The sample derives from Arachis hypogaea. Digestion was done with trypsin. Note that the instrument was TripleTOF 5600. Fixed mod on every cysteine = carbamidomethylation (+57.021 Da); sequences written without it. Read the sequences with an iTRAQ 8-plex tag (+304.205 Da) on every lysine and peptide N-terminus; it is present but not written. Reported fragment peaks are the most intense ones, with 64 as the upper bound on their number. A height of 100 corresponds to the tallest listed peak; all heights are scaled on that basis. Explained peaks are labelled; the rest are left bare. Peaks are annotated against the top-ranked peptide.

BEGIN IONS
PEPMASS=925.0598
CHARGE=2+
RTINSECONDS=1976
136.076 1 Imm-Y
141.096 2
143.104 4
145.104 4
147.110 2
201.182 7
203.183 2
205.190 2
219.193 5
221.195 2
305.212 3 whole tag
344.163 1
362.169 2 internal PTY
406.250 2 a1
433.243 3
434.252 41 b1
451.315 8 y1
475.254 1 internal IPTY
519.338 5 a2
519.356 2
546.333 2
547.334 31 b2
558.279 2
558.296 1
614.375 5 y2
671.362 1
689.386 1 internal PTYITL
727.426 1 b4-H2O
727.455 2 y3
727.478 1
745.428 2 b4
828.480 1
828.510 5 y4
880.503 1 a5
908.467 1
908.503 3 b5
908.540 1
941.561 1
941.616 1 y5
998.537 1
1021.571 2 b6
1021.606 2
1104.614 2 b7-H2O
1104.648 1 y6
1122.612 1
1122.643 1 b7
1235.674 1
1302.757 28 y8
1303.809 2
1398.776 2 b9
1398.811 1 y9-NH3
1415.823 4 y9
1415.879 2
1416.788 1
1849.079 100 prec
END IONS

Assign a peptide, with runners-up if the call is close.
EIPTYITLYK
Certainty: 99%
Other contenders: -

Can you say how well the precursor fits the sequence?
Against the calculated m/z of 925.0502, the error is +10.4 ppm.